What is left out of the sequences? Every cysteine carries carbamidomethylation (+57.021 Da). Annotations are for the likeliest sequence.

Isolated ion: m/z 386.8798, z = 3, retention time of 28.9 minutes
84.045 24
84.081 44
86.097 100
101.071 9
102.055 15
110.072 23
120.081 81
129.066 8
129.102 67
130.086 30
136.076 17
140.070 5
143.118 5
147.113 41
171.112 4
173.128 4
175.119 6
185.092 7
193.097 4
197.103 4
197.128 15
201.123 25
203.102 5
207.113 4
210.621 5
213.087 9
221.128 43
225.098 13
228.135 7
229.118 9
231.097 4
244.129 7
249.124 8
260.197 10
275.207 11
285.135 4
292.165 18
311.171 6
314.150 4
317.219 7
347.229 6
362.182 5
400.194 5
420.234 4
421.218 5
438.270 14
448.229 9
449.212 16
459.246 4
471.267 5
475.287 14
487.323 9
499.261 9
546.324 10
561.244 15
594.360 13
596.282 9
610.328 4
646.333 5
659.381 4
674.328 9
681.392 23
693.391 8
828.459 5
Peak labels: 147.113 -> y1, 260.197 -> y2, 347.229 -> y3, 475.287 -> y5, 546.324 -> y6, 693.391 -> y7, 459.246 -> y9²⁺, 129.102 -> y1-H2O, 130.086 -> y1-NH3, 201.123 -> y4-NH3²⁺, 311.171 -> b3-H2O, 448.229 -> b4-H2O, 449.212 -> b4-NH3, 596.282 -> b5-NH3, 362.182 -> b7-H2O²⁺, 101.071 -> a1, 129.066 -> int(AG), 197.103 -> int(SH-CO), 225.098 -> int(SH), 285.135 -> int(HF), 84.045 -> Q-NH3 immonium, 84.081 -> K-NH3 immonium, 86.097 -> L/I immonium, 110.072 -> H immonium, 120.081 -> F immonium
Peptide candidates:
1. QLSHFAGASIK	99%
Modified residues: none
Chemical formula: C52H83N15O15
Intensity explained: 62%
Cleavages seen: 7 of 10
Protein's organism: Dicentrarchus labrax
Neutral mass: 1157.618 Da

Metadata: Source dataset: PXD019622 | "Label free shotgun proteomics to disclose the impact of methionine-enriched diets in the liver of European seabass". The biological source of the sample is Dicentrarchus labrax. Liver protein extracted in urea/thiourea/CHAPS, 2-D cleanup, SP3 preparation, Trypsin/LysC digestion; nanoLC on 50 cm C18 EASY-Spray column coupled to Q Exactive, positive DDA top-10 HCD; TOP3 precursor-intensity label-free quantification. Experimental condition: material: liver; time: 85 days of feeding. Cleavage enzyme: trypsin. Which instrument? Q Exactive.